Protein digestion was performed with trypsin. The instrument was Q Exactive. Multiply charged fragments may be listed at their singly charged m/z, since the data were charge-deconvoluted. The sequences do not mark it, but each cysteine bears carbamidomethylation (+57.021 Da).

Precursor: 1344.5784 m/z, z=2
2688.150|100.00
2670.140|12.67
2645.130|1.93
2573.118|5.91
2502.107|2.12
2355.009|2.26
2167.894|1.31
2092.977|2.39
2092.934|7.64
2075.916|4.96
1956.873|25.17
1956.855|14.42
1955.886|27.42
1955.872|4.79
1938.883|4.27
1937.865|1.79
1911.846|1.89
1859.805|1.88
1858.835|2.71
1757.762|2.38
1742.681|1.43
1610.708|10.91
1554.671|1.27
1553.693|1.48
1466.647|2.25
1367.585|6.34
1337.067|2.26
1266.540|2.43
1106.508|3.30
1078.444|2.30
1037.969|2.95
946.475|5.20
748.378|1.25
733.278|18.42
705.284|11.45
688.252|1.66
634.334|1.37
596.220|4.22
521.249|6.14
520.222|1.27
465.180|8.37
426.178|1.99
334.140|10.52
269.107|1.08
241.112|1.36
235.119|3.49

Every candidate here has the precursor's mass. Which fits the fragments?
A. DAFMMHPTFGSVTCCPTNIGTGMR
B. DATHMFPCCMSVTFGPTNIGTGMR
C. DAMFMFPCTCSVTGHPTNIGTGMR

A; DAFMMHPTFGSVTCCPTNIGTGMR. Tally of matched b and y ions: 24 for A, 8 for B and 11 for C.

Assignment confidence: very strong
Ions assigned: 521.25 (y5) | 634.33 (y6) | 748.38 (y7) | 946.48 (y9) | 1106.51 (y10) | 1266.54 (y11) | 1367.59 (y12) | 1466.65 (y13) | 1553.69 (y14) | 1610.71 (y15) | 1757.76 (y16) | 1858.84 (y17) | 1955.87 (y18) | 2092.93 (y19) | 2355.01 (y21) | 2502.11 (y22) | 2573.12 (y23) | 334.14 (b3) | 465.18 (b4) | 596.22 (b5) | 733.28 (b6) | 1078.44 (b9) | 1742.68 (b15) | 2167.89 (b19) | 1937.87 (y18-H2O) | 2075.92 (y19-NH3) | 1037.97 (y19-H2O++) | 705.28 (a6) | 2688.15 (precursor)